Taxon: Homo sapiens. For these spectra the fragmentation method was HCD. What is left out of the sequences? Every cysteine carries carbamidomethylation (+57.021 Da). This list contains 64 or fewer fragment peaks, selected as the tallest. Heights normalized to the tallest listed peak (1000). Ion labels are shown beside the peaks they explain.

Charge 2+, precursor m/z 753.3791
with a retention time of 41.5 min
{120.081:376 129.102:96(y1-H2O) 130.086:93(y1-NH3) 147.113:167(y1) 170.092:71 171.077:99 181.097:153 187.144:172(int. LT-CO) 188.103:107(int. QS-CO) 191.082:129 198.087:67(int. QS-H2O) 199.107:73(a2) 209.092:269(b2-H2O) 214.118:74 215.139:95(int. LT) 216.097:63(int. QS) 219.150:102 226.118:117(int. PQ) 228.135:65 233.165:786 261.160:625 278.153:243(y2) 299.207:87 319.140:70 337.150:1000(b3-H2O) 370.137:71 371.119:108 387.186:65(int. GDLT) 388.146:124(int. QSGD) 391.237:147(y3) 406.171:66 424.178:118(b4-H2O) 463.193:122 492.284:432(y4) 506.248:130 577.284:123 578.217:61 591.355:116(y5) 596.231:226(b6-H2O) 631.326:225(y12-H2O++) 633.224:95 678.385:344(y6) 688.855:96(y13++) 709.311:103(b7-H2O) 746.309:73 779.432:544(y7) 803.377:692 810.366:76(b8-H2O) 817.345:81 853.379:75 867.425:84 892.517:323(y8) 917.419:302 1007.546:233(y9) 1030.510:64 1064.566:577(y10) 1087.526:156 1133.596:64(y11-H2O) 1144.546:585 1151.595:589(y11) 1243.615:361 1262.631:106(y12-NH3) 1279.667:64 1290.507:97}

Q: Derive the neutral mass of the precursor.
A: Neutral mass = 2 × (m/z − 1.00728) = 1504.744 Da.

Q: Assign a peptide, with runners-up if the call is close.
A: EPQSGDLTSVTLMK
Confidence: 0.99
Next best: none in contention

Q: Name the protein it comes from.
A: WD repeat-containing protein 55 (WDR55, Q9H6Y2), residues 207 to 220.

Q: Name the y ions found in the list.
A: y1, y2, y3, y4, y5, y6, y7, y8, y9, y10, y11 and y13.